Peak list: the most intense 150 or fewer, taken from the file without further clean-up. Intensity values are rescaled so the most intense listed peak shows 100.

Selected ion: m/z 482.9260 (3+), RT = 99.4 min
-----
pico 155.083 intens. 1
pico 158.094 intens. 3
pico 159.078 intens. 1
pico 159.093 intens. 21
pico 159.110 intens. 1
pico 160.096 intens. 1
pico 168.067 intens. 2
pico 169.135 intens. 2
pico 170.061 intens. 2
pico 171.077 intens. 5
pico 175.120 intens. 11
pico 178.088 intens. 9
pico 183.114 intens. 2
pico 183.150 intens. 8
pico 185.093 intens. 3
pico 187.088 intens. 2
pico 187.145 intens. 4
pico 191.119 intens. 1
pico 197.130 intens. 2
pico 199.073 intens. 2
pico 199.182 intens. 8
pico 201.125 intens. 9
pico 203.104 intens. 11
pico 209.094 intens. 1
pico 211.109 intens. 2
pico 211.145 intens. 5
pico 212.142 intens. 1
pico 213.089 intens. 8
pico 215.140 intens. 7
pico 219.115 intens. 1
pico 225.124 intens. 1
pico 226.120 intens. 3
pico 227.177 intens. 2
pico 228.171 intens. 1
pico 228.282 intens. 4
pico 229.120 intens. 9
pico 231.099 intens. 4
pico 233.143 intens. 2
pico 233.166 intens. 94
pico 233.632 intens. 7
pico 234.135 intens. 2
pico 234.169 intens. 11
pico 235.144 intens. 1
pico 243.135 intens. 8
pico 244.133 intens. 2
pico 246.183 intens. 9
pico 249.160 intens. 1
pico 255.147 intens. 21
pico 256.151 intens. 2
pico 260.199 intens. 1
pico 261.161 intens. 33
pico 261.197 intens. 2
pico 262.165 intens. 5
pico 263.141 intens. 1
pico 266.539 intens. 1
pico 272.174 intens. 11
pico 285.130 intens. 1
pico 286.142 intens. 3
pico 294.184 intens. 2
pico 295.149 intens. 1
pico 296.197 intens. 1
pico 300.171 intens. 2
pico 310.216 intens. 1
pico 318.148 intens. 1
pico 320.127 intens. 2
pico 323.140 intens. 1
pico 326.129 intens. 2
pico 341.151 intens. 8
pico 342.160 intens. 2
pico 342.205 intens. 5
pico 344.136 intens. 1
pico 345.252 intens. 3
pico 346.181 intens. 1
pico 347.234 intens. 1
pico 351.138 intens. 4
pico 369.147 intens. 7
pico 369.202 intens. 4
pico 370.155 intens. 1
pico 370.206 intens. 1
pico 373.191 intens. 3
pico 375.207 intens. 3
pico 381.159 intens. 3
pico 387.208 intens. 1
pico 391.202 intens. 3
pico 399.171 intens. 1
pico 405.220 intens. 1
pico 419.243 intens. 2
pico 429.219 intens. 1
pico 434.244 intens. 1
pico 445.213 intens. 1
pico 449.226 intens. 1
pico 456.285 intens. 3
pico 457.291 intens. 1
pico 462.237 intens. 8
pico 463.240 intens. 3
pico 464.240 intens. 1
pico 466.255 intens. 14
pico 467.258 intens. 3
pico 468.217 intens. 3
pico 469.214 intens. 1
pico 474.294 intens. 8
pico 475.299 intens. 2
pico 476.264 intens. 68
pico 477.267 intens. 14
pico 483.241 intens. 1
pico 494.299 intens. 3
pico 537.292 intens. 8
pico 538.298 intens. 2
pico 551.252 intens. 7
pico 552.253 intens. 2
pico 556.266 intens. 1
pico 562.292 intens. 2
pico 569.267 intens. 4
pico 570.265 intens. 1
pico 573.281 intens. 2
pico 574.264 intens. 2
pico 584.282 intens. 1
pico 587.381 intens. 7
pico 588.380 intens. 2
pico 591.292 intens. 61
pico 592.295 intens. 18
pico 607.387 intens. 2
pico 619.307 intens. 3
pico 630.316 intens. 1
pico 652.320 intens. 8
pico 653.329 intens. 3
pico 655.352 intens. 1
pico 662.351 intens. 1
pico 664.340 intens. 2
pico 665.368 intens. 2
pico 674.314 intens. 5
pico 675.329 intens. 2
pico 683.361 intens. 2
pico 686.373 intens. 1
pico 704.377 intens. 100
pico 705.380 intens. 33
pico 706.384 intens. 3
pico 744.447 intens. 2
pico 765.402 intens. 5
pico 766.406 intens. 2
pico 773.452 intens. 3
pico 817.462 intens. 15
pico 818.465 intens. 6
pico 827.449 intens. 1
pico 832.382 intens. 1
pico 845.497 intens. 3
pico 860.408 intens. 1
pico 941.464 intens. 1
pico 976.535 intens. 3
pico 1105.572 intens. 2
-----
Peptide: DKFAPDWIEVVK
ID confidence: 90%
Chemical formula: C69H103N15O19 | Calculated mass: 1445.7555 Da | Matched intensity: 10% | Cleavages seen: 8 of 11 | Source protein: Hemolin (A0A8R2M820) | Protein positions: 3506-3517 | Protein's organism: Bombyx mori
Matched peaks:
| m/z | ion |
|---|---|
| 159.09 | immonium W |
| 160.10 | immonium W isotope |
| 226.12 | b2-H2O |
| 228.17 | y2-H2O |
| 244.13 | b2 |
| 246.18 | y2 |
| 345.25 | y3 |
| 373.19 | b3-H2O |
| 391.20 | b3 |
| 434.24 | a4 |
| 445.21 | b4-NH3 |
| 456.29 | y4-H2O |
| 457.29 | y4-H2O isotope |
| 462.24 | b4 |
| 463.24 | b4 isotope |
| 464.24 | b4 2nd isotope |
| 474.29 | y4 |
| 475.30 | y4 isotope |
| 587.38 | y5 |
| 588.38 | y5 isotope |
| 674.31 | b6 |
| 773.45 | y6 |
| 860.41 | b7 |

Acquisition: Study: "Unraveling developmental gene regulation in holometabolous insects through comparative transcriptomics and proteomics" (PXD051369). Material from Bombyx mori was analysed. Experimental condition: material: whole animal; time: egg, freshly laid (white); stage: egg. Protein digestion was performed with trypsin. The instrument in this experiment was Orbitrap Exploris 480; ions were fragmented by HCD.